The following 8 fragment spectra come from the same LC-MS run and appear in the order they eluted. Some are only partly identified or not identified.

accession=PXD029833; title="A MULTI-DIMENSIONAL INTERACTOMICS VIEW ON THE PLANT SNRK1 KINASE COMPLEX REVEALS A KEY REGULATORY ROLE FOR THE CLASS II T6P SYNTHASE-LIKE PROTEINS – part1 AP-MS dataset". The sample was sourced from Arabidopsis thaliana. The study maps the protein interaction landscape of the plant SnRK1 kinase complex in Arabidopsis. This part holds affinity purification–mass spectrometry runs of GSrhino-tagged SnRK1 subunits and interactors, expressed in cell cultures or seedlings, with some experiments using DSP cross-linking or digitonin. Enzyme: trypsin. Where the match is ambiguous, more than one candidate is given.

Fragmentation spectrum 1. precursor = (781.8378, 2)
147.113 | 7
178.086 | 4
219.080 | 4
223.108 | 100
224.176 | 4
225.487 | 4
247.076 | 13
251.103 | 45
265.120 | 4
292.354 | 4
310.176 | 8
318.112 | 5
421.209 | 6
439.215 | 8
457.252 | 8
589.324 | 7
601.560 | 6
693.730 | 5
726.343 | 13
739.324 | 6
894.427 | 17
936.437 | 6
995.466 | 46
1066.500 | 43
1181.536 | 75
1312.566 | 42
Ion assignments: 147.113 y(1) +K, 310.176 y(2) +Y, 439.215 y(3) +E, 894.427 y(8), 995.466 y(9) +T, 1066.500 y(10) +A, 1181.536 y(11) +D, 1312.566 y(12) +M, 251.103 b(2) +SY, 421.209 y(3)-H2O, 223.108 a(2), 219.080 MD-CO internal, 247.076 MD internal, 318.112 MDA internal
Rank 1: SYMDATD(-h2o)GSTIEYK [0.55] / SYMDATDGS(-h2o)TIEYK [0.25] / SYMDATDGST(-h2o)IEYK [0.05]
Precursor neutral mass: 1561.661 Da

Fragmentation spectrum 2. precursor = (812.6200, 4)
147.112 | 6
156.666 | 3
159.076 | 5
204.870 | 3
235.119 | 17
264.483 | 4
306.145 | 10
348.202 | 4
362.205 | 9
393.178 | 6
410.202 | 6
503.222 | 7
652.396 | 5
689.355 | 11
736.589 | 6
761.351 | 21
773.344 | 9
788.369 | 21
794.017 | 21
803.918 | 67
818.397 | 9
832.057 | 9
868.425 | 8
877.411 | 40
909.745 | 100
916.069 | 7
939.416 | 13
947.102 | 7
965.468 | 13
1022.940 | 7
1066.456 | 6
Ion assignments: 147.112 y(1) +K, 362.205 y(3) +SQ, 689.355 y(7), 818.397 y(8) +E, 794.017 y(21)^3, 877.411 y(23)^3 +HL, 909.745 y(24)^3 +P, 159.076 b(2) +TG, 306.145 b(3) +F, 393.178 b(4) +S, 868.425 b(8), 965.468 b(9) +P, 1022.940 b(18)^2, 503.222 b(5)-H2O, 235.119 PH internal, 348.202 PHL internal
Rank 1: TGFSQPHLPNSERS(ph)PSQNTHFEANAASQK [0.55] / TGFSQPHLPNSERSPS(ph)QNTHFEANAASQK [0.15] / TGFSQPHLPNS(ph)ERSPSQNTHFEANAASQK [0.15]
Precursor neutral mass: 3246.451 Da

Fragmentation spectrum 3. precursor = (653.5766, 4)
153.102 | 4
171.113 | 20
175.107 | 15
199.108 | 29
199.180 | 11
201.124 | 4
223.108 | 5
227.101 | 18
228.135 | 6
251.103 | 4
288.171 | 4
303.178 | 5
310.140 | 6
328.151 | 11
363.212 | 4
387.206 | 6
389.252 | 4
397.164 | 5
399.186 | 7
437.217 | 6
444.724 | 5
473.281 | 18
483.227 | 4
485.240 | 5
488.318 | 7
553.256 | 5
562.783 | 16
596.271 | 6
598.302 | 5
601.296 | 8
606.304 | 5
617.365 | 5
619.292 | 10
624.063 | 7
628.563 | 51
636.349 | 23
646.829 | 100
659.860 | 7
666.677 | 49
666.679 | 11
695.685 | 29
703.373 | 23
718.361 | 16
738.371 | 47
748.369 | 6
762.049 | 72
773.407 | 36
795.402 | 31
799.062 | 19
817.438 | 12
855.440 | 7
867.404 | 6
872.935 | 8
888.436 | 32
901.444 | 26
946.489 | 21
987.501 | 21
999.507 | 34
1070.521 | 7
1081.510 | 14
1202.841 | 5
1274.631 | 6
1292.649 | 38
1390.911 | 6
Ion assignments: 303.178 y(3) +GAR, 473.281 y(5) +GL, 636.349 y(6) +Y, 773.407 y(7) +H, 387.206 y(7)^2, 888.436 y(8) +D, 444.724 y(8)^2, 987.501 y(9) +V, 562.783 y(10)^2 +H, 598.302 y(11)^2 +A, 1292.649 y(12) +P, 646.829 y(12)^2, 703.373 y(13)^2 +I, 872.935 y(15)^2 +HW(ox), 901.444 y(16)^2 +G, 601.296 y(16)^3, 999.507 y(18)^2 +PV, 666.677 y(18)^3, 695.685 y(19)^3 +S, 738.371 y(21)^3 +GA, 762.049 y(22)^3 +A, 199.108 b(2) +TP, 328.151 b(3) +E, 399.186 b(4) +A, 1274.631 y(12)-H2O, 795.402 y(14)-H2O^2, 310.140 b(3)-H2O, 596.271 b(7)-H2O, 171.113 a(2), 227.101 PE internal, 228.135 GLG internal, 397.164 GHW(ox) internal
Rank 1: TPEAGASPVGHW(ox)IPAHVDHYGLGAR [0.70]
Precursor neutral mass: 2610.277 Da

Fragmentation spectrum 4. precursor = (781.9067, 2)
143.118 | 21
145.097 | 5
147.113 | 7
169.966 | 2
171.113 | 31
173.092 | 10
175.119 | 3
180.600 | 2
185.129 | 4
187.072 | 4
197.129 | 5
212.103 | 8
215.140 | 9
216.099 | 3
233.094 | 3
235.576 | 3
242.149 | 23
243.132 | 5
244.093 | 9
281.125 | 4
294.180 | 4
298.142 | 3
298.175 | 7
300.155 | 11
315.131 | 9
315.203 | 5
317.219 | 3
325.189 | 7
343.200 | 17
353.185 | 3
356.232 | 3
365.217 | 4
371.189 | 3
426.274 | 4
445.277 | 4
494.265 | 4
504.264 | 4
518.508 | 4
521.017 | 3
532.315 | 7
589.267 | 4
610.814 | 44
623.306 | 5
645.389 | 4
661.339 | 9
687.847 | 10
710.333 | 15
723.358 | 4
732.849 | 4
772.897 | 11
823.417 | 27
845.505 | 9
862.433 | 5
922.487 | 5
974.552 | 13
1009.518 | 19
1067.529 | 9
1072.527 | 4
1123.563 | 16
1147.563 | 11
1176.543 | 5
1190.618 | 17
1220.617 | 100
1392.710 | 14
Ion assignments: 147.113 y(1) +K, 294.180 y(2) +F, 365.217 y(3) +A, 494.265 y(4) +E, 623.306 y(5) +E, 710.333 y(6) +S, 823.417 y(7) +L, 922.487 y(8) +V, 1009.518 y(9) +S, 1123.563 y(10) +N, 1220.617 y(11) +P, 610.814 y(11)^2, 661.339 y(12)^2 +T, 1392.710 y(13) +A, 171.113 b(2) +AV, 242.149 b(3) +A, 343.200 b(4) +T, 687.847 y(13)-H2O^2, 325.189 b(4)-H2O, 723.358 b(8)-NH3, 143.118 a(2), 315.203 a(4), 772.897 precursor-H2O^2, 145.097 AT-CO internal, 173.092 AT internal, 212.103 PN internal
Rank 1: AVATPNSVLSEEAFK [0.99]
Molecular formula: C69H111N17O24; Monoisotopic mass: 1561.7988 Da; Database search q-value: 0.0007; Precursor neutral mass: 1561.799 Da

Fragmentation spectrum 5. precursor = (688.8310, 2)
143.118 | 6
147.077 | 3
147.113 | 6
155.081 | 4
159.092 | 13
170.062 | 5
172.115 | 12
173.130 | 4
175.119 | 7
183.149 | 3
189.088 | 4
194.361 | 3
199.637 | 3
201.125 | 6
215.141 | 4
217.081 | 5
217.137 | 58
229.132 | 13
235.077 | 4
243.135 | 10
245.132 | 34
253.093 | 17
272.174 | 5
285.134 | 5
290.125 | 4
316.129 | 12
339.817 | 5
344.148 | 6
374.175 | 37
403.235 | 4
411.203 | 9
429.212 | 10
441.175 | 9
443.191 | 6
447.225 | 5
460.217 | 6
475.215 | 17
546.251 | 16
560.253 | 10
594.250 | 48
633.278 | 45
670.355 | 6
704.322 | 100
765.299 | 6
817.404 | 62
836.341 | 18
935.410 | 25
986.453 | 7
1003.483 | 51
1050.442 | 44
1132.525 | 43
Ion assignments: 147.113 y(1) +K, 475.215 y(5), 546.251 y(6) +A, 633.278 y(7) +S, 704.322 y(8) +A, 817.404 y(9) +L, 1003.483 y(10) +W, 1132.525 y(11) +E, 245.132 b(2) +ML, 374.175 b(3) +E, 560.253 b(4) +W, 344.148 y(8)-NH3^2, 986.453 y(10)-NH3, 217.137 a(2), 215.141 LE-CO internal, 243.135 LE internal, 316.129 EW internal, 411.203 LEW-H2O internal, 429.212 LEW internal, 159.092 Imm-W
Rank 1: MLEWLASASD(-h2o)GSK [0.45] / MLEWLASAS(-h2o)DGSK [0.20] / MLEWLASASDGS(-h2o)K [0.20]
Precursor neutral mass: 1375.647 Da

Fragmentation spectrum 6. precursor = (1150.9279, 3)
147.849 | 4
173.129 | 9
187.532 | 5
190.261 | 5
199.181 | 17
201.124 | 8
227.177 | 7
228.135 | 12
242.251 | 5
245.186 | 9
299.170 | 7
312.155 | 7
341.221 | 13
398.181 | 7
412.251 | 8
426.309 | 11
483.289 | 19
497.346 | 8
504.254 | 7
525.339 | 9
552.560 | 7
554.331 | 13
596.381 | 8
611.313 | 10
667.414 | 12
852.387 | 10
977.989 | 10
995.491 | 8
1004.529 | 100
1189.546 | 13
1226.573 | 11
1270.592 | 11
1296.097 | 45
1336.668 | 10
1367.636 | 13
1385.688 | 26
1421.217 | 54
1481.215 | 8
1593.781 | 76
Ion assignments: 245.186 y(2) +II, 227.177 b(2) +LL, 341.221 b(4) +GG, 525.339 b(6) +LA, 596.381 b(7) +A, 667.414 b(8) +A, 1385.688 b(27)^2, 1421.217 b(28)^2 +A, 1593.781 b(31)-H2O^2, 199.181 a(2), 497.346 a(6), 228.135 LGG internal, 299.170 QVA internal
Rank 1: LLGGLAAATSSSKPEYQQQSSSLHTQVAFESII with an M+2 precursor [0.90]
Molecular formula: C151H242N40O52; Monoisotopic mass: 3447.7522 Da; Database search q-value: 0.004; Precursor neutral mass: 3449.762 Da (M+2 peak)

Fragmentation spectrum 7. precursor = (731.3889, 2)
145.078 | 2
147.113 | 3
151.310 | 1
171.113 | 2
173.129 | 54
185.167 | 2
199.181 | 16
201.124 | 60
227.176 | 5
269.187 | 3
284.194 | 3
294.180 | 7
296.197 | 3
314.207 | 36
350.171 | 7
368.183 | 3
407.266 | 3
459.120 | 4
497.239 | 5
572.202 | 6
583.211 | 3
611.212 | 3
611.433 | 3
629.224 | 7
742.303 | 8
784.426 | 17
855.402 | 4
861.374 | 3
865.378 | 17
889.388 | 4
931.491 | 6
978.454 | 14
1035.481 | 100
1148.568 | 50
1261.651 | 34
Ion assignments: 147.113 y(1) +K, 294.180 y(2) +F, 407.266 y(3) +I, 865.378 y(7), 978.454 y(8) +I, 1035.481 y(9) +G, 1148.568 y(10) +L, 1261.651 y(11) +L, 201.124 b(2) +TV, 314.207 b(3) +L, 296.197 b(3)-H2O, 173.129 a(2), 171.113 LG internal, 199.181 LL-CO internal, 227.176 LL internal, 459.120 D(-h2o)DMD internal
Rank 1: TVLLGID(-h2o)DMDIFK [0.30] / TVLLGIDD(-h2o)MDIFK [0.30] / TVLLGIDDMD(-h2o)IFK [0.30]
Precursor neutral mass: 1460.763 Da

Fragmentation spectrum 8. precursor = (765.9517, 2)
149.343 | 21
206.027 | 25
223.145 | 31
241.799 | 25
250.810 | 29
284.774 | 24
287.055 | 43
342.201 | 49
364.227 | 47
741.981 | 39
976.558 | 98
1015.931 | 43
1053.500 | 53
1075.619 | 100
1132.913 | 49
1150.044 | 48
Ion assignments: 976.558 y(10), 1075.619 y(11) +V, 342.201 b(3) +LDL
Rank 1: LDLIVMAASVVASLK with an M+1 precursor [0.60]
Precursor neutral mass: 1529.889 Da (M+1 peak)